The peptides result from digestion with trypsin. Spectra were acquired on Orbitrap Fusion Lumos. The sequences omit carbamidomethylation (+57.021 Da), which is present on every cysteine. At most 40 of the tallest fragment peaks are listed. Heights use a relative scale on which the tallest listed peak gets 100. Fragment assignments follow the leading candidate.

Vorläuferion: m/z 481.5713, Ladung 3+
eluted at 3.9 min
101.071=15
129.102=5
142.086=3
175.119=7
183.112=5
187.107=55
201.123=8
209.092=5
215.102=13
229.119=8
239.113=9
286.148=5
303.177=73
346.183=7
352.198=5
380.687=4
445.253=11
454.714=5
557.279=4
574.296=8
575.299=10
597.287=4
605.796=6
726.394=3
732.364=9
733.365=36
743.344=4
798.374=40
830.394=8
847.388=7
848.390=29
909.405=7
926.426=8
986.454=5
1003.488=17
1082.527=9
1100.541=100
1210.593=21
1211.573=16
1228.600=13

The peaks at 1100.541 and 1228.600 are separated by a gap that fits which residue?
Measured gap 128.059 versus residue mass 128.059: a match to glutamine (Q).

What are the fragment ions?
{"y1 +R": 175.119, "y2 +Q": 303.177, "y6^2": 380.687, "y9 +GSV": 1003.488, "y10 +P": 1100.541, "y11 +Q": 1228.600, "b2 +DV": 215.102, "y2-NH3": 286.148, "y4-NH3": 557.279, "y6-NH3": 743.344, "y9-NH3": 986.454, "y10-H2O": 1082.527, "y11-H2O": 1210.593, "y11-NH3": 1211.573, "y11-H2O^2": 605.796, "a2": 187.107, "immonium Q": 101.071}

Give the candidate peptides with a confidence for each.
{"DVQPGSVADRDQR": "99%"}

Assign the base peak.
mz=1100.541; ion=y10; description=the last 10 residues (PGSVADRDQR), charge 1+

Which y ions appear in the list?
y1, y2, y6, y9, y10 and y11.